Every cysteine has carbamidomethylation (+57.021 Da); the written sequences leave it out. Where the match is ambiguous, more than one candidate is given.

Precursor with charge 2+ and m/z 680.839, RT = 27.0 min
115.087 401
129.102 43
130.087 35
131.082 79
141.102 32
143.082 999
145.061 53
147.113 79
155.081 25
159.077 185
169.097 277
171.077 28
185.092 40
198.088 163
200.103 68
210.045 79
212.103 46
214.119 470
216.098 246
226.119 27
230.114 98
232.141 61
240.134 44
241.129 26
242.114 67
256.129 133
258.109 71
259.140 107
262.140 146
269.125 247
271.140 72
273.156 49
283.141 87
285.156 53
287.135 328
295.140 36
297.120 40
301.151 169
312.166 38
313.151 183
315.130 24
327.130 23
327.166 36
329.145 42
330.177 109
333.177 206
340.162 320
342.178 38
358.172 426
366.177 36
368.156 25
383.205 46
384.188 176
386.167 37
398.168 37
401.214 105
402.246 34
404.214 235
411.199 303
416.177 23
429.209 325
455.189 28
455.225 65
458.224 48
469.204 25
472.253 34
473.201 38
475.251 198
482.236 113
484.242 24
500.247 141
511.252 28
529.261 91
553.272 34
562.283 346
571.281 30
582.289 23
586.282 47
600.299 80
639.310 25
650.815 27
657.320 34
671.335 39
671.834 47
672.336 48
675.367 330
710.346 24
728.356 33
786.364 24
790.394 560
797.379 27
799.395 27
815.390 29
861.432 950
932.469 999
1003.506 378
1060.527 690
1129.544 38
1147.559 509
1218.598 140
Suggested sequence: AAASGAAADLSAAADK
Estimated confidence: 99%
PTMs: none
Cleavages seen: 14 of 15
Protein: LIPOPROTEIN (H16_A3341, Q0K6G1)
Taxon: Cupriavidus necator
Order not fixed by the main ion series: none
Annotated peaks:
mz,ion
147.11,y1
262.14,y2
333.18,y3
404.21,y4
475.25,y5
562.28,y6
675.37,y7
790.39,y8
861.43,y9
932.47,y10
1003.51,y11
1060.53,y12
1147.56,y13
1218.60,y14
143.08,b2
214.12,b3
301.15,b4
358.17,b5
429.21,b6
500.25,b7
571.28,b8
799.40,b10
129.10,y1-H2O
130.09,y1-NH3
458.22,y5-NH3
1129.54,y13-H2O
283.14,b4-H2O
340.16,b5-H2O
411.20,b6-H2O
482.24,b7-H2O
553.27,b8-H2O
115.09,a2
273.16,a4
330.18,a5
401.21,a6
472.25,a7
671.83,precursor-H2O(2+)
131.08,int. AS-CO
145.06,int. SG
159.08,int. AS
198.09,int. ASG-H2O
200.10,int. GAA
212.10,int. AAS-H2O
216.10,int. ASG
230.11,int. AAS
258.11,int. AAD
271.14,int. GAAA
287.14,int. AASG
329.15,int. AAAD
672.34,precursor-H2O(2+) M+1

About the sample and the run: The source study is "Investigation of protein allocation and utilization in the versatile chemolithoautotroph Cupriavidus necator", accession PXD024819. This one is from Cupriavidus necator H16. Conditions of this sample: strain: H16 (DSM 428); genome: GCA_000009285.2; material: whole cells; setting: chemostat steady state; medium: minimal medium, ammonium limitation (fructose carbon source); dilution rate: 0.20 per hour. The peptides result from digestion with trypsin. Run on Q Exactive HF, fragmented with HCD.